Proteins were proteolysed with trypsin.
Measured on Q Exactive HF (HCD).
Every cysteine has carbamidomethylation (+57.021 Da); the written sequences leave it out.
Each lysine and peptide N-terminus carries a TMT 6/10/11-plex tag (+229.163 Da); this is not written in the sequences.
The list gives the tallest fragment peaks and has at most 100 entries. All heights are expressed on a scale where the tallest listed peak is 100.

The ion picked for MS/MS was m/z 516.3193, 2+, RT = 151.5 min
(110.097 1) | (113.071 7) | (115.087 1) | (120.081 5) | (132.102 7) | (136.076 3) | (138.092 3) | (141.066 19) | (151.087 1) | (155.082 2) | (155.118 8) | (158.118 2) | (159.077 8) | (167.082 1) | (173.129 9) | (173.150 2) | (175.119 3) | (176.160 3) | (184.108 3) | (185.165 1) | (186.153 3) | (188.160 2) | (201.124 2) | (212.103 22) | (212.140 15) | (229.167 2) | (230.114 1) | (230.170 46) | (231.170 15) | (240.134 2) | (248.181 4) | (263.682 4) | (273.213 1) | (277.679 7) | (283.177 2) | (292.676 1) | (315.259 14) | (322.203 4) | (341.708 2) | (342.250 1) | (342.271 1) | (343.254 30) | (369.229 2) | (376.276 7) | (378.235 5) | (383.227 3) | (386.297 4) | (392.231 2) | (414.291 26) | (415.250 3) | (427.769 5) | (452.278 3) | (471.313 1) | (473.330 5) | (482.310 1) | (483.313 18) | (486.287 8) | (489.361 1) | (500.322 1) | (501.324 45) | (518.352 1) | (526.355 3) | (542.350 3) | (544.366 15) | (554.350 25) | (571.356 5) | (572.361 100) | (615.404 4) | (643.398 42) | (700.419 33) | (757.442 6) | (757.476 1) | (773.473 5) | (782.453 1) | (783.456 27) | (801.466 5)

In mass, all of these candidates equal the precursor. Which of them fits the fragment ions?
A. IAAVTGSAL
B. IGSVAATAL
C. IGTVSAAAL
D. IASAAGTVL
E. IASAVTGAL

D
Matches among the b and y ions: 3 for A, 2 for B, 3 for C, 9 for D and 5 for E.

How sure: almost certain
Peak labels: 132.102: y1; 231.170: y2; 343.254: b1; 414.291: b2; 501.324: b3; 572.361: b4; 643.398: b5; 700.419: b6; 801.466: b7; 483.313: b3-H2O; 554.350: b4-H2O; 783.456: b7-H2O; 315.259: a1; 386.297: a2; 473.330: a3; 544.366: a4; 615.404: a5; 773.473: a7; 141.066: internal-AS-H2O; 159.077: internal-AS; 173.129: internal-TV-CO; 201.124: internal-TV; 212.103: internal-ASA-H2O; 230.114: internal-ASA; 230.170: whole tag